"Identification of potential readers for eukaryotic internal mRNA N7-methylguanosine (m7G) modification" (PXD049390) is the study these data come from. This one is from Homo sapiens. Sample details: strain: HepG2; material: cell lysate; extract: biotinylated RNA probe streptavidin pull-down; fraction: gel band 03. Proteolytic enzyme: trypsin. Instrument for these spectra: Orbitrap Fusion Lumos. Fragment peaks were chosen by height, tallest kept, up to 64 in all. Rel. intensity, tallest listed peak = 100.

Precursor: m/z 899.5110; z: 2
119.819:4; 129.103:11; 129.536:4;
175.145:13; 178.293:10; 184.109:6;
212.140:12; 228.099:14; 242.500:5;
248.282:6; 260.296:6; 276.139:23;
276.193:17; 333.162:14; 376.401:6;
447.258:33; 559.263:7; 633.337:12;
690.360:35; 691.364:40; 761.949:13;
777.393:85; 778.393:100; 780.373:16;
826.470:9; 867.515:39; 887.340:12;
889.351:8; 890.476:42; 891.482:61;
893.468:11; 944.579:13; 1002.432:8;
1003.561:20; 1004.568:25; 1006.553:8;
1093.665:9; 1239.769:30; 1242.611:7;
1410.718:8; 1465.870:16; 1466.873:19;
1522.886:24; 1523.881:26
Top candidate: M[Oxidation]KGPEPVVSQIIDKLK (high)
Precursor error: +0.2 ppm
Explained intensity: 30%
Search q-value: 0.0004
Organism: Homo sapiens
Order taken from the database: M1-K2, P4-E5, P6-V8, S9-D13, K14-L15
Peaks accounted for: precursor-CH4SO++ = 867.52, y11 = 1239.77, y14 13C = 1523.88, y14 = 1522.89, b2 = 276.14, y13 13C = 1466.87, y13 = 1465.87, b3 = 333.16, y14++ = 761.95, y8 = 944.58, b2-CH4SO = 212.14, y1-H2O = 129.10, b15++ = 826.47, b13 = 1410.72, b5 = 559.26